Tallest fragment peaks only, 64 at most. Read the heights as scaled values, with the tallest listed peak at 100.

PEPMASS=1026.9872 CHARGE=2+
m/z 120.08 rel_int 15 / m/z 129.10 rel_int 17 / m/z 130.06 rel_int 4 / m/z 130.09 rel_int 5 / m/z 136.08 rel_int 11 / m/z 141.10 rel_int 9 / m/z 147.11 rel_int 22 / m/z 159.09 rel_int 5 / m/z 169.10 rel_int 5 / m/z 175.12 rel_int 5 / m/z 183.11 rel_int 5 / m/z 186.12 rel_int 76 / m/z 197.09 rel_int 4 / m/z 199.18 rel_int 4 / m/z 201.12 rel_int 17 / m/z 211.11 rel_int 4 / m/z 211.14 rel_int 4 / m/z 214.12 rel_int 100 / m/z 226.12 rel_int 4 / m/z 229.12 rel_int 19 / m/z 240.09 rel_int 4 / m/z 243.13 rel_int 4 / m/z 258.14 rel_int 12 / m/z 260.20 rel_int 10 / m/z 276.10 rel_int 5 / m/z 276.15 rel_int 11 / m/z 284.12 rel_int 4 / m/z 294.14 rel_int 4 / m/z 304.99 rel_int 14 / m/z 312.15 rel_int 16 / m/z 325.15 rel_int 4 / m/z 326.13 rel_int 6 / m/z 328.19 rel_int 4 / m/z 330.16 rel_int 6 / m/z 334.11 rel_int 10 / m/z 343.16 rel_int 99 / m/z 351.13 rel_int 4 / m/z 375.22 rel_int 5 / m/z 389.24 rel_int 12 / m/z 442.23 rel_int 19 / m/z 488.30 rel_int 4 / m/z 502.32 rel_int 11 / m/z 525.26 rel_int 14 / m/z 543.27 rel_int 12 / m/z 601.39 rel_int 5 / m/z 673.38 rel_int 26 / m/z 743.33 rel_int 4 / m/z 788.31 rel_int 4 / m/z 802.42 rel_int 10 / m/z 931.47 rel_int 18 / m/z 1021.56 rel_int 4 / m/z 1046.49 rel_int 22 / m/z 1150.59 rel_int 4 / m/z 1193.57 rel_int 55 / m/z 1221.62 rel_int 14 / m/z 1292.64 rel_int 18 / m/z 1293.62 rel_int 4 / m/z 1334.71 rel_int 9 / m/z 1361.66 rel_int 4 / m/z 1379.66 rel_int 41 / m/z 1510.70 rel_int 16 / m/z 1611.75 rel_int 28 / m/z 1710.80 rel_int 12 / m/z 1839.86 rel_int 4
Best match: NVEVTMSVFDEEGNLLEK (99%)
Elemental formula: C88H141N21O33S
Intensity explained: 81%
Protein match: Dedicator of cytokinesis protein 5 (Dock5, B2RY04)
Protein positions: 465-482
Observed mass: 2051.960 Da
Order not fixed by the main ion series: N1-V2, G13-N14
Matched peaks: imm(F) (120.08), y1-H2O (129.10), y1-NH3 (130.09), y1 (147.11), VT-H2O internal (183.11), a2 (186.12), b2-NH3 (197.09), VT internal (201.12), VE-H2O internal (211.11), b2 (214.12), VE internal (229.12), LE internal (243.13), y2-H2O (258.14), y2 (276.15), EVT-H2O internal (312.15), b3-H2O (325.15), b3-NH3 (326.13), VEV internal (328.19), EVT internal (330.16), b3 (343.16), y3 (389.24), b4 (442.23), y4 (502.32), b5-H2O (525.26), b5 (543.27), y6 (673.38), b7-H2O (743.33), y7 (802.42), y8 (931.47), y9 (1046.49), y10 (1193.57), y11 (1292.64), y12 (1379.66), y13 (1510.70), y14 (1611.75), y16 (1839.86)

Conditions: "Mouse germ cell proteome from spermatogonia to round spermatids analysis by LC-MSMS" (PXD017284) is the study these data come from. The sample material stems from Mus musculus. Sample conditions: material: male germ cells; fraction: fraction 1. Proteins were subjected to digestion with trypsin. The peptide ions were fragmented by HCD; the mass spectrometer was Q Exactive HF.